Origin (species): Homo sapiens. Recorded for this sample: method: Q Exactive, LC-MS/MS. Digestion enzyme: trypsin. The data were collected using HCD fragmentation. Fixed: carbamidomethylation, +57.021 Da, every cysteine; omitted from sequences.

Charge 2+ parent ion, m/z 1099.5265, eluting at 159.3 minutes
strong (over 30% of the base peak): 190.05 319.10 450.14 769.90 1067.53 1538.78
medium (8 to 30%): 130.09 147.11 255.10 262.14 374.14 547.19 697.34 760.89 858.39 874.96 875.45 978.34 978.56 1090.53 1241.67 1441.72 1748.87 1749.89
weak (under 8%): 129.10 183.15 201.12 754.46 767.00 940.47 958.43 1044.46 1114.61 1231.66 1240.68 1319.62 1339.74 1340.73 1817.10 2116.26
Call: [+42.0106]-M[+15.9949]EMPLPPDDQELRNVIDK - 99%
Modifications: acetylation on the N-terminus and oxidation on M1 | Molecular formula: C93H152N24O33S2 | Explained intensity: 71% | Bonds covered: 9 of 17 | Protein match: Calcium homeostasis endoplasmic reticulum protein (CHERP, Q8IWX8) | Position in protein: 1-18 | Precursor neutral mass: 2197.038 Da | Residues whose order the peaks leave open: P7-D9, Q10-I16
Annotation: y1-H2O+ (129.10), y1-NH3+ (130.09), y1+ (147.11), b1+ (190.05), b2-CH4SO+ (255.10), y2+ (262.14), b2+ (319.10), b3+ (450.14), b4+ (547.19), y13-H2O++ (760.89), y13++ (769.90), y15++ (874.96), y15++ M+1 (875.45), y16++ (940.47), precursor-CH4SO++ (1067.53), precursor-H2O++ (1090.53), y9+ (1114.61), y12+ (1441.72), y13+ (1538.78)